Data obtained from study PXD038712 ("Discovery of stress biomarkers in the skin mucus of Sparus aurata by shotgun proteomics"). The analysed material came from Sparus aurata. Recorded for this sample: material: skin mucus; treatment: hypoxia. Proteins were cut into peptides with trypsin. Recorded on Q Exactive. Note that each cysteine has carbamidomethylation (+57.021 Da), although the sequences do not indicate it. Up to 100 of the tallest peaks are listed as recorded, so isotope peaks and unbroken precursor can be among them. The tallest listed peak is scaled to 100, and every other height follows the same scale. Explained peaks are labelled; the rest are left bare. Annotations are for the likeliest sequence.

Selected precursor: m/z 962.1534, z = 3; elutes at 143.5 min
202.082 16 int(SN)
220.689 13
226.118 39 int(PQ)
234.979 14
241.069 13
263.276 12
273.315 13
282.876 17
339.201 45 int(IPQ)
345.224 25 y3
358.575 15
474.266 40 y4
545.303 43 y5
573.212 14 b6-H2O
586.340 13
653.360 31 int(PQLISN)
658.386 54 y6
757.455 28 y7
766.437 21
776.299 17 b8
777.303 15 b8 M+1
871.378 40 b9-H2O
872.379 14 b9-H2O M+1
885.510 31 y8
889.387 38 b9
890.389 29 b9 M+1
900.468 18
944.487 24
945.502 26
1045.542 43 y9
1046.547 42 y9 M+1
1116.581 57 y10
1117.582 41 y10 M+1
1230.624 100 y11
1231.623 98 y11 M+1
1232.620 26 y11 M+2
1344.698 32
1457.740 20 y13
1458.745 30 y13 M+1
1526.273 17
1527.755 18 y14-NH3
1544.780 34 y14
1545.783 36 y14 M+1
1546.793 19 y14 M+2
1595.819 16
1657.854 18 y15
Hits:
- EGTDTSQGIPQLISNINACQVIAEAVR (prob. 99%)
Chemical formula: C120H202N36O44S; Calculated monoisotopic mass: 2883.4396 Da; Error: -0.4 ppm; Intensity explained: 81%; Backbone bonds with an ion: 14 of 26; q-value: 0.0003; Precursor neutral mass: 2883.438 Da